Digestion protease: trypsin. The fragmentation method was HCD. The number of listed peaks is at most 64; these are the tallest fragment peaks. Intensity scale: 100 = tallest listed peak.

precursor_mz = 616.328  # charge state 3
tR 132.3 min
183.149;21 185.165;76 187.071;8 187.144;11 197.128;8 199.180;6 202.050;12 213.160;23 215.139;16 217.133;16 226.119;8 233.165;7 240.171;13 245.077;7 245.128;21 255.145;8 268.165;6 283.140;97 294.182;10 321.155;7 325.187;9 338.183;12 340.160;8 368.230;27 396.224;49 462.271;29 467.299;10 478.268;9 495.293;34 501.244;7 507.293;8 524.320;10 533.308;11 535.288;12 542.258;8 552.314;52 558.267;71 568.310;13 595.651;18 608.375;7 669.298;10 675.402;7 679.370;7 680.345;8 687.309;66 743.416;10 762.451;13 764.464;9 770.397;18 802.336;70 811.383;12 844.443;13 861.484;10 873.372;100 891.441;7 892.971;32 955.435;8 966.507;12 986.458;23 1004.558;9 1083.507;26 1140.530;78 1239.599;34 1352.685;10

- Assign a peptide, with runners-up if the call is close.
  LVPGQIVGPIADEGYYR
Conf.: confident, 99%
Also possible: -

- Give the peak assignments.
  y2 = 338.183; y3 = 501.244; y4 = 558.267; y5 = 687.309; y6 = 802.336; y7 = 873.372; y8 = 986.458; y9 = 1083.507; y9++ = 542.258; y10 = 1140.530; y11 = 1239.599; y12 = 1352.685; b2 = 213.160; b5 = 495.293; b6 = 608.375; b8 = 764.464; y2-NH3 = 321.155; y5-H2O = 669.298; b5-NH3 = 478.268; a2 = 185.165; a5 = 467.299; int(AD) = 187.071; int(VP) = 197.128; int(DE) = 245.077; int(GPI) = 268.165; int(PGQ) = 283.140; int(PGQI) = 396.224; int(PGQIVG) = 552.314

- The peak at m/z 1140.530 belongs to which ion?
  It is y10 at m/z 1140.530: the last 10 residues (GPIADEGYYR), charge 1+.

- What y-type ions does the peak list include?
  y2, y3, y4, y5, y6, y7, y8, y9, y10, y11 and y12.

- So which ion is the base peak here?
  That's y7 at m/z 873.372, in other words the last 7 residues (ADEGYYR), charge 1+.

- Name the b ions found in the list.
  b2, b5, b6 and b8.